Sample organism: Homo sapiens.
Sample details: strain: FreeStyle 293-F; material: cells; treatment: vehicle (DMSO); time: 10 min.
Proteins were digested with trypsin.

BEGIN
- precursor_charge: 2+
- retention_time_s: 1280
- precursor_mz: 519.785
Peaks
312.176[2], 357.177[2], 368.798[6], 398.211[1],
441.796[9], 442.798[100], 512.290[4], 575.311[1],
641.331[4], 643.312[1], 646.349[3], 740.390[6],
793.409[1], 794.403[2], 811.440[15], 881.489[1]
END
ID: (cam)-AVAVESIHR
Match confidence: 0.70
Measured neutral mass: 1037.555 Da
Annotation:
| m/z | ion |
|---|---|
| 811.440 | y7 |
| 740.390 | y6 |
| 641.331 | y5 |
| 512.290 | y4 |
| 312.176 | y2 |
| 794.403 | y7-NH3 |